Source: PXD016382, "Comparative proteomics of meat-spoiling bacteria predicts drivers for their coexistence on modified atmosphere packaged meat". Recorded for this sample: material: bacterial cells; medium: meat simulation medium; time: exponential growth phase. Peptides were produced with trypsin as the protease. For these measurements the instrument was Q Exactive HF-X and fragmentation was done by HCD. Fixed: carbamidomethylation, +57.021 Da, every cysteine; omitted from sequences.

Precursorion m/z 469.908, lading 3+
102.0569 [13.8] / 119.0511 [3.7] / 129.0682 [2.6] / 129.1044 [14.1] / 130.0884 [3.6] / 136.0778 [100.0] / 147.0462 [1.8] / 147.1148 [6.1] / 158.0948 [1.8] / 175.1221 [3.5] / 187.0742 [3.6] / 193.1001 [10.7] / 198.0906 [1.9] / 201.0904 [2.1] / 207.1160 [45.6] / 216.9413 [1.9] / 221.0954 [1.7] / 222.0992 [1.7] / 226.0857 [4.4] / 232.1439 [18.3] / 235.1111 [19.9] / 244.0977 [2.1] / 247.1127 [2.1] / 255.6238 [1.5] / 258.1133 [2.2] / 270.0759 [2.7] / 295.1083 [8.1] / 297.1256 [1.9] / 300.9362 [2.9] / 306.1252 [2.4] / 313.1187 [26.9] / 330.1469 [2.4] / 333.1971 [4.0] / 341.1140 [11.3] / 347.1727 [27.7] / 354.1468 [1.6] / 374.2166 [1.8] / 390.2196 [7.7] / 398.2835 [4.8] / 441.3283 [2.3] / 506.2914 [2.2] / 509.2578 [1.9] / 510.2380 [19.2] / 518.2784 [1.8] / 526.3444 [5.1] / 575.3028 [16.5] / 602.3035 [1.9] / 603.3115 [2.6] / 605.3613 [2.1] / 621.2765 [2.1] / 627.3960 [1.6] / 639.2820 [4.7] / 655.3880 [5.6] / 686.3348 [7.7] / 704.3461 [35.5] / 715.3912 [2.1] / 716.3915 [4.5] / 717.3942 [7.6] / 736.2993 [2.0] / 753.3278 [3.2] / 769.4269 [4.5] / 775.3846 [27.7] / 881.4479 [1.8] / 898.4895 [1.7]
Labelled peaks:
| m/z | ion |
|---|---|
| 175.1221 | y1 |
| 232.1439 | y2 |
| 347.1727 | y3 |
| 510.2380 | y4 |
| 255.6238 | y4++ |
| 639.2820 | y5 |
| 753.3278 | y6 |
| 398.2835 | b4 |
| 526.3444 | b6 |
| 655.3880 | b7 |
| 769.4269 | b8 |
| 158.0948 | y1-NH3 |
| 330.1469 | y3-NH3 |
| 247.1127 | y4-NH3++ |
| 621.2765 | y5-H2O |
| 736.2993 | y6-NH3 |
| 881.4479 | b9-NH3 |
| 627.3960 | a7 |
| 258.1133 | int AGE |
| 102.0569 | E immonium |
| 136.0778 | Y immonium |
Candidate: KLGVAGENEYN[+0.9840]GR [very high]
Monoisotopic mass: 1406.6790 Da | Explained intensity: 42% | Bond coverage: 8 of 12 | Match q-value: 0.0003 | Observed mass: 1406.702 Da | Residues the ladder does not order: K1-V4, A5-G6